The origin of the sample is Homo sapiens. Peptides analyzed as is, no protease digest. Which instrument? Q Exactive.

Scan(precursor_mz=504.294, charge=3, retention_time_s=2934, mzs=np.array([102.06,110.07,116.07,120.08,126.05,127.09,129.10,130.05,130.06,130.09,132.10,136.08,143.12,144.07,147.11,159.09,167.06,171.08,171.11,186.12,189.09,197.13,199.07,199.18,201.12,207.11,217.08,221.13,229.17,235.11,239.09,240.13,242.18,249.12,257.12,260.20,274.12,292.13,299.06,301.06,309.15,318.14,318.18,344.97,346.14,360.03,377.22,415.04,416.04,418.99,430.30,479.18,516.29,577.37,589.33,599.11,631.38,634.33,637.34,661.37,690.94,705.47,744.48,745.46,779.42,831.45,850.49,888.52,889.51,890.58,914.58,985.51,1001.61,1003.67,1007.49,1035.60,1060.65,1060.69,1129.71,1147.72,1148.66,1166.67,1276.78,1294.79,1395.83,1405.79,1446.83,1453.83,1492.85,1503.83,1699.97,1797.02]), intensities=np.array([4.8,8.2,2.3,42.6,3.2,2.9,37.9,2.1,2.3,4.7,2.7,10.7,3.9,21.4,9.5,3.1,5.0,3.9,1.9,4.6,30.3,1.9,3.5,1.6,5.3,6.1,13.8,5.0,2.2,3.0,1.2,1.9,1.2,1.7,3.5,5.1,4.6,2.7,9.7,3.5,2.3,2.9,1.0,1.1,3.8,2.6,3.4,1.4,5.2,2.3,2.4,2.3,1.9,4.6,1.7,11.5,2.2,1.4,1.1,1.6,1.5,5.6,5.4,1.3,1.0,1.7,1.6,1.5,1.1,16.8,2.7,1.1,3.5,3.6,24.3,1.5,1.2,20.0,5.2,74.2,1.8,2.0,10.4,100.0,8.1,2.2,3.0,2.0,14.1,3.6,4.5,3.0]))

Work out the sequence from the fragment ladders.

The precursor ion at m/z 504.294 carries charge 3+, so its neutral mass is 1509.860 Da.

y ions: C-terminus first, starting mass water plus a proton (19.018):
y1 147.11: +128.09 = K
y2 260.20: +113.09 = L/I
y4 430.30: +170.10 = a gap that could be A + V, or G + L/I
y5 577.37: +147.07 = F
y6 705.47: +128.10 = K
y8 890.58: +185.11 = a gap that could be G + K
y9 1003.67: +113.09 = L/I
y10 1060.69: +57.02 = G
y11 1147.72: +87.03 = S
y12 1294.79: +147.07 = F
y13 1395.83: +101.04 = T
From the final y ion to the whole peptide (MH+): 115.04 = D

These steps get as far as DTFSGL(185.11 Da)KF(170.10 Da)LK, leaving the gaps open. L is written for L/I.

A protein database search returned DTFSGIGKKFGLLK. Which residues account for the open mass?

GK weighs 185.116, for the gap of 185.11.
GL weighs 170.106, for the gap of 170.10.
The peptide's calculated mass is 1509.856 Da.

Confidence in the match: near certain, 99%
Fragment annotation:
147.11  y1
260.20  y2
430.30  y4
577.37  y5
705.47  y6
890.58  y8
1003.67  y9
1060.69  y10
1147.72  y11
1294.79  y12
1395.83  y13
217.08  b2
129.10  y1-H2O
130.09  y1-NH3
242.18  y2-H2O
1129.71  y11-H2O
1276.78  y12-H2O
199.07  b2-H2O
346.14  b3-H2O
189.09  a2
143.12  internal GI-CO
171.11  internal GI
186.12  internal GK
207.11  internal FS-CO
221.13  internal TF-CO
235.11  internal FS
249.12  internal TF
274.12  internal FSG-H2O
292.13  internal FSG
318.18  internal FGL
120.08  F immonium